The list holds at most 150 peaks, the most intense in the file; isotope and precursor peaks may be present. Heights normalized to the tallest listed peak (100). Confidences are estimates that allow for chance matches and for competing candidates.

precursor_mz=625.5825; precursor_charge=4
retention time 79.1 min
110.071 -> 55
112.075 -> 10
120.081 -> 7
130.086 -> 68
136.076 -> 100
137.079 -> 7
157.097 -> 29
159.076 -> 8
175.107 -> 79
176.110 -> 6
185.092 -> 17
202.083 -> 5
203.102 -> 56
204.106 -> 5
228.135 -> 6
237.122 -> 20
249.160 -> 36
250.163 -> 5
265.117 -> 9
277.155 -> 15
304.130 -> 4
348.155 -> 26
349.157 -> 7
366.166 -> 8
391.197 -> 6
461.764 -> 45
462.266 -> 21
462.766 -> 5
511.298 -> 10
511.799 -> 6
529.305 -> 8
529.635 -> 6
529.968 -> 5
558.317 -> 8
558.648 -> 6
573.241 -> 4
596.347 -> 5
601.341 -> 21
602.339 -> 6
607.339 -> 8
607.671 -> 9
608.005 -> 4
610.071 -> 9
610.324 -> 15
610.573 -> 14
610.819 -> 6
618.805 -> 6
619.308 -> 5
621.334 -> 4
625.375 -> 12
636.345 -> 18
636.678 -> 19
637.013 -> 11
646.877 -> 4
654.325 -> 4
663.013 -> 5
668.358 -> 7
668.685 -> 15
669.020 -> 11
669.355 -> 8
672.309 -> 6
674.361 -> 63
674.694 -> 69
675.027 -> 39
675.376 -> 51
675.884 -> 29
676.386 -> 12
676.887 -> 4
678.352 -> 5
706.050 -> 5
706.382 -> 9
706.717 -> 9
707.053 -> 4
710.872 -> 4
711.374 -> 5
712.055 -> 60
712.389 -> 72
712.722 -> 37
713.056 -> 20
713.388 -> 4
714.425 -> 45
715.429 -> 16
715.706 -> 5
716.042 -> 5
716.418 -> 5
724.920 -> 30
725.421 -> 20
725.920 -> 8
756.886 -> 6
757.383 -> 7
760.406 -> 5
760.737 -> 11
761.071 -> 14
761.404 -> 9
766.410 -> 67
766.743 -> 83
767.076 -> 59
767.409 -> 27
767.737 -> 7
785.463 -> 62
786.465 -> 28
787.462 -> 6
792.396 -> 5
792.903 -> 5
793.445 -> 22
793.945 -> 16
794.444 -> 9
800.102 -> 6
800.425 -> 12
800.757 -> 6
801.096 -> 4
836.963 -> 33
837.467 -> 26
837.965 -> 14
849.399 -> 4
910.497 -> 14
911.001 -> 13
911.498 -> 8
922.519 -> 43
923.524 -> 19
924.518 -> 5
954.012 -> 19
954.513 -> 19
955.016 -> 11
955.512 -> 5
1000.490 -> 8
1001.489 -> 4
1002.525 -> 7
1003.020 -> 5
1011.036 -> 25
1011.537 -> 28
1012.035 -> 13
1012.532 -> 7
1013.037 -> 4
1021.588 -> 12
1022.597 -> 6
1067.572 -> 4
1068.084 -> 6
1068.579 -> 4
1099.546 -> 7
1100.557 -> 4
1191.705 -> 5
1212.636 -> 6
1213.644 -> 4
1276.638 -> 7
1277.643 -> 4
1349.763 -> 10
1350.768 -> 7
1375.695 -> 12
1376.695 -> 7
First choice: TTYLNSFSHVGTGIVHAINNVVR
Assignment confidence: very strong, 99%
Modifications: none | Monoisotopic mass: 2498.3030 Da | Error: -0.8 ppm | Share of listed intensity explained: 82% | Protein: Collagen alpha-2(VI) chain (Col6a2, A6JKC0) | Position in protein: 916-938 | Precursor neutral mass: 2498.301 Da | Residues the ladder does not order: G13-I14, N19-R23
Explained peaks: imm(Y) (136.076) | y21+++ M+1 (766.743) | a2 (175.107) | y20+++ M+1 (712.389) | y19+++ M+1 (674.694) | y21+++ (766.410) | y19+++ (674.361) | y7 (785.463) | y20+++ (712.055) | y21+++ M+2 (767.076) | b2 (203.102) | imm(H) (110.071) | y13++ (675.376) | y8++ (461.764) | y6 (714.425) | y8 (922.519) | y19+++ M+2 (675.027) | y20+++ M+2 (712.722) | int. YL-CO (249.160) | y16++ (836.963) | y14++ (724.920) | int. VG (157.097) | y13++ M+1 (675.884) | y19++ M+1 (1011.537) | y7 M+1 (786.465) | y21+++ M+3 (767.409) | b3-H2O (348.155) | y16++ M+1 (837.467) | y19++ (1011.036) | y15++ (793.445) | y8++ M+1 (462.266) | y5 (601.341) | y14++ M+1 (725.421) | int. TY-CO (237.122) | y20+++ M+3 (713.056) | y8 M+1 (923.524) | y18++ (954.012) | y18+++ M+1 (636.678) | y18++ M+1 (954.513) | y18+++ (636.345) | b2-H2O (185.092) | y6 M+1 (715.429) | y15++ M+1 (793.945) | int. YL (277.155) | y16++ M+2 (837.965) | y17++ (910.497) | y19++ M+2 (1012.035) | y17++ M+1 (911.001) | y9 (1021.588) | y13++ M+2 (676.386) | y18+++ M+2 (637.013) | y18++ M+2 (955.016) | y13 (1349.763) | y9++ (511.298) | y15++ M+2 (794.444) | int. TY (265.117) | y17+++ M+1 (607.671) | y17++ M+2 (911.498) | b3 (366.166) | int. GT (159.076) | y16+++ (558.317) | y15+++ (529.305) | y14++ M+2 (725.920) | y17+++ (607.339) | y13 M+1 (1350.768) | b3-H2O M+1 (349.157) | y19-NH3++ (1002.525) | y19++ M+3 (1012.532) | imm(F) (120.081) | imm(Y) M+1 (137.079) | y22+++ (800.102) | y15+++ M+1 (529.635) | y5 M+1 (602.339) | a2 M+1 (176.110) | y9 M+1 (1022.597) | y7 M+2 (787.462) | int. YLN (391.197) | int. LN (228.135) | y16+++ M+1 (558.648) | y9++ M+1 (511.799) | y19-NH3++ M+1 (1003.020) | y18++ M+3 (955.512) | y11++ (596.347) | b2 M+1 (204.106) | y11 (1191.705) | y8++ M+2 (462.766) | y15+++ M+2 (529.968) | int. YL-CO M+1 (250.163) | int. NS (202.083) | y20++ (1067.572) | y12++ (646.877) | y13++ M+3 (676.887) | y17+++ M+2 (608.005) | prec-NH3++++ (621.334)

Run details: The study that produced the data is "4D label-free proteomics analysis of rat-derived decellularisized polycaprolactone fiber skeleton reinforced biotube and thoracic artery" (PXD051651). The sample was obtained from Rattus norvegicus. The sample: material: decellularized polycaprolactone fiber reinforced biotube. Proteolysis was carried out with trypsin. For these measurements the instrument was Orbitrap Fusion and fragmentation was done by HCD.